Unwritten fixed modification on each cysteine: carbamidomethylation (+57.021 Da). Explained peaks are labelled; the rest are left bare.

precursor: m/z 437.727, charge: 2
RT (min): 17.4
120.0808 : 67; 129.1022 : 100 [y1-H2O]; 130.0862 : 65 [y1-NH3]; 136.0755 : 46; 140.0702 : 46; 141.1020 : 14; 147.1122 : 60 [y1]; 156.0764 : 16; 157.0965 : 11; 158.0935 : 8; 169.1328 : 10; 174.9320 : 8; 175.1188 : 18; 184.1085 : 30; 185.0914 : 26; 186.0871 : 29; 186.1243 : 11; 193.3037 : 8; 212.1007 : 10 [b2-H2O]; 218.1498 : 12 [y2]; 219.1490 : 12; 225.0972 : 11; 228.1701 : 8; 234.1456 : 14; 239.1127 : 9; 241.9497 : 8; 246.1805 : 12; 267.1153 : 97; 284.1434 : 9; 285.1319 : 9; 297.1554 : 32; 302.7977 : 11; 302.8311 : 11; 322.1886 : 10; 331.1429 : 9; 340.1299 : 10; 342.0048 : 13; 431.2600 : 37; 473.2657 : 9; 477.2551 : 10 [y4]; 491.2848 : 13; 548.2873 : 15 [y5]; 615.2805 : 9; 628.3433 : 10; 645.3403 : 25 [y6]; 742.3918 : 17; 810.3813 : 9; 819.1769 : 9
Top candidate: QTPAQMAK - confident, 99%
Mods: none
Calculated mass: 873.4378 Da
Share of listed intensity explained: 29%
Backbone bonds with an ion: 5 of 7
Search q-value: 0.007
From protein: Succinate dehydrogenase iron-sulfur subunit (frdB, B4EWY6)
Location: 132-139
Organism: Proteus mirabilis
Measured neutral mass: 873.439 Da

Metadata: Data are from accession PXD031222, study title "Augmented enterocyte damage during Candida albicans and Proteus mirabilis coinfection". Species listed for the study: Candida albicans and Proteus mirabilis HI4320. Experimental condition: strain: HI4320; medium: KBM cell culture medium; treatment: none (unconditioned medium); time: 5 h. The peptides come from proteins digested with trypsin. The peptides were measured on Q Exactive HF.